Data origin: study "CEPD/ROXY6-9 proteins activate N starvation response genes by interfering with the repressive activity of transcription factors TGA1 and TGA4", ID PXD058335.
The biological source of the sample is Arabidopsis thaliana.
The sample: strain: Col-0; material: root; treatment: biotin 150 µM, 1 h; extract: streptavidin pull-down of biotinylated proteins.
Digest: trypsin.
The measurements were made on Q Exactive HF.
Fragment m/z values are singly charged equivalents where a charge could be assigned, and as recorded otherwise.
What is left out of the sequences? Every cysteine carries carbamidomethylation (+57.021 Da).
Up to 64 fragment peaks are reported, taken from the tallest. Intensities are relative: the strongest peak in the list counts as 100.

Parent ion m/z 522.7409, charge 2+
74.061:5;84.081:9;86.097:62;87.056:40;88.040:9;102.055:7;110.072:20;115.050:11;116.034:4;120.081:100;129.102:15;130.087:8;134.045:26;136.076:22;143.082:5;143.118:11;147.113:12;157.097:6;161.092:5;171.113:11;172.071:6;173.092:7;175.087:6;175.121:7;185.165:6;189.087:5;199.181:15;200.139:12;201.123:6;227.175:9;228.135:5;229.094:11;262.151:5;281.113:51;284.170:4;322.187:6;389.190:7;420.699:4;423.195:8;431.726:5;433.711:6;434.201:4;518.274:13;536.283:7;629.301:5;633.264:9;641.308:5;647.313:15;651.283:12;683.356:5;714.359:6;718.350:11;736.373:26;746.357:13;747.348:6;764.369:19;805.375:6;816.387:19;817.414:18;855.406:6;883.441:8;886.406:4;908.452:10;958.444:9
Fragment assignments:
* 134.045 = y1+ +D
* 281.113 = y2+ +F
* 816.387 = y7+
* 115.050 = b2+ +GG
* 229.094 = b3+ +N
* 651.283 = b7+
* 764.369 = b8+ +I
* 116.034 = y1-H2O+
* 746.357 = b8-H2O+
* 747.348 = b8-NH3+
* 87.056 = a2+
* 736.373 = a8+
* 172.071 = internal GN
* 201.123 = internal SI
* 423.195 = internal PTHS
* 536.283 = internal PTHSI
* 74.061 = immonium T
* 86.097 = immonium L/I
* 88.040 = immonium D
* 110.072 = immonium H
* 120.081 = immonium F
Assignment: GGNPTHSIFD
Assignment confidence: secure
Runners-up: none in contention
Chemical formula: C45H65N13O16
Monoisotopic mass: 1043.4672 Da
Mass error: +0.0 ppm
Share of listed intensity explained: 57%
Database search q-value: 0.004
Observed mass: 1043.467 Da